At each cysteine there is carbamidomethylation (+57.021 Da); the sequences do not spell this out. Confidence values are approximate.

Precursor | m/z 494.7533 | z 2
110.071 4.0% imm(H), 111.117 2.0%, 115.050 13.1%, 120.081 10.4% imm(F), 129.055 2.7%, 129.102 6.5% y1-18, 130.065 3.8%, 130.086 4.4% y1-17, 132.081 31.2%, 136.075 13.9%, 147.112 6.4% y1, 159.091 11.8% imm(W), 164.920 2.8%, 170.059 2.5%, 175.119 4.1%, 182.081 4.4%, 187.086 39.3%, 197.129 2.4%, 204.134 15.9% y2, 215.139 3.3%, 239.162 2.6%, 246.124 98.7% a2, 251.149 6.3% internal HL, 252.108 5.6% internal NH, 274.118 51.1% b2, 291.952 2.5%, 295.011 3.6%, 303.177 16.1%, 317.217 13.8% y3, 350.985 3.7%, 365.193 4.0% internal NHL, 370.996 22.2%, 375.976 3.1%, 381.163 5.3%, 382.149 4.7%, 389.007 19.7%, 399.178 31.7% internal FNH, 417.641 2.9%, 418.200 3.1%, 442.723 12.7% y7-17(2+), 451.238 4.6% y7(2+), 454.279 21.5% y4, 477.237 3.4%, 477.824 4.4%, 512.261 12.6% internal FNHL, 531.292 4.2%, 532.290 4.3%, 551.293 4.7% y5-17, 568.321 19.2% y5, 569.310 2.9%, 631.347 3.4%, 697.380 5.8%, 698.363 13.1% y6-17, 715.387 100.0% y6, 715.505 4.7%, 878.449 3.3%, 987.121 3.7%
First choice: SWFNHLGK
Chance of being right: 0.99
Mods: none | Theoretical neutral mass: 987.4926 Da | Explained intensity: 64% | Protein: Polypeptide N-acetylgalactosaminyltransferase 16 (GALNT16, Q8N428)

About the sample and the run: Species of origin: Homo sapiens. The digesting enzyme was trypsin. Precursor fragmentation: HCD.